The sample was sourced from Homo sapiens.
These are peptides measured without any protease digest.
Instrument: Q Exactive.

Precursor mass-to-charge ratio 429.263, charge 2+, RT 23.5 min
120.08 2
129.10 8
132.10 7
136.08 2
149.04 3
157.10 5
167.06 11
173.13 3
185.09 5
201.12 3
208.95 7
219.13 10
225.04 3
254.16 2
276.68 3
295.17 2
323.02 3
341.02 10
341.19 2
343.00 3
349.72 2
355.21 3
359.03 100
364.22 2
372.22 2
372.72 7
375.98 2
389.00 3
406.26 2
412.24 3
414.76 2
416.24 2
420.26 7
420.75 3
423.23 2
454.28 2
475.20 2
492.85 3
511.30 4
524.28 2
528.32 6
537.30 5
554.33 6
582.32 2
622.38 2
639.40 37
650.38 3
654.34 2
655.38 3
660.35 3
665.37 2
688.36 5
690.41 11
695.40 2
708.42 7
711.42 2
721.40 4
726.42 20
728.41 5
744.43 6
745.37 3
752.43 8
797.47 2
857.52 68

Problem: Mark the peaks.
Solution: y1 +L 132.10; y2 +S 219.13; b2 +SP 185.09; b3 +R 341.19; b4 +L 454.28; b5 +G 511.30; b6 +K 639.40; b7 +S 726.42; y2-H2O 201.12; b7-H2O 708.42; a2 157.10; precursor-H2O++ 420.26; precursor-NH3++ 420.75; precursor 857.52

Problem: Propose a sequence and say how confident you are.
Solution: SPRLGKSL
Estimated probability: 95%

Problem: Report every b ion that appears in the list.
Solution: b2, b3, b4, b5, b6 and b7.

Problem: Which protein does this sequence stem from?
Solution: Probable E3 ubiquitin-protein ligase HERC6 (HERC6, Q8IVU3), residues 801 to 808.

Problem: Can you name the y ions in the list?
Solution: y1 and y2.